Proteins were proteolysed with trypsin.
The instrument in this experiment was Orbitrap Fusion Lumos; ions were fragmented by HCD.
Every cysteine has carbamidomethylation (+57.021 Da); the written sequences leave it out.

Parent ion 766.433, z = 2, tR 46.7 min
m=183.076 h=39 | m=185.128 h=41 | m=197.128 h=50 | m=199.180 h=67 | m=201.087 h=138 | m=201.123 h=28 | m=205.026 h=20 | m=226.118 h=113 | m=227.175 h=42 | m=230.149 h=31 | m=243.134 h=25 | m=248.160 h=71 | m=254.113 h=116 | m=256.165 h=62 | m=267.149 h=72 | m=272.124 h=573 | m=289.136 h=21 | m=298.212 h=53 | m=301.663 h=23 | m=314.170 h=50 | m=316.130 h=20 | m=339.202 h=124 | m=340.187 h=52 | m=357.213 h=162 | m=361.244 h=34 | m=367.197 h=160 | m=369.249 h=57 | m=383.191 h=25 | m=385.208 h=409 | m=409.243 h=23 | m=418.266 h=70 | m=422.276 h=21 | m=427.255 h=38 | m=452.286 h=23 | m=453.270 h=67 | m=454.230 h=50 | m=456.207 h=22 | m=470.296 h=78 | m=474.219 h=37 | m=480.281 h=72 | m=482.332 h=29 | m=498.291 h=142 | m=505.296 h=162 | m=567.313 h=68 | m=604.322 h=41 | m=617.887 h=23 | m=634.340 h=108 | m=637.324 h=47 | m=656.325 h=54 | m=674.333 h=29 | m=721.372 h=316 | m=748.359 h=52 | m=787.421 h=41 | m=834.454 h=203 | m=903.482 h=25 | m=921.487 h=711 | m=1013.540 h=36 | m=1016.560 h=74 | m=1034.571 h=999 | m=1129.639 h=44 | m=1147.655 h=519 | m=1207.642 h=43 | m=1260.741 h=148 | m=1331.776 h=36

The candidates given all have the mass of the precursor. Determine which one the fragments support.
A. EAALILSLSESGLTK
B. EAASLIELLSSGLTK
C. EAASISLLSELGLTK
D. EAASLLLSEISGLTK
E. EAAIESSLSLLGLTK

Answer: A

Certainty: 99%
Fragment ions:
ion	m/z
b2-H2O	183.076
internal AL	185.128
internal LI-CO	199.180
b2	201.087
internal LS	201.123
internal LI	227.175
y2-H2O	230.149
y2	248.160
b3-H2O	254.113
internal AAL	256.165
b3	272.124
internal ALI	298.212
a4	357.213
y3	361.244
b4-H2O	367.197
internal AALI	369.249
b4	385.208
y4	418.266
a5	470.296
b5-H2O	480.281
b5	498.291
y5	505.296
y6	634.340
y7	721.372
y8	834.454
y9-H2O	903.482
y9	921.487
y10-H2O	1016.560
y10	1034.571
y11-H2O	1129.639
y11	1147.655
y12	1260.741
y13	1331.776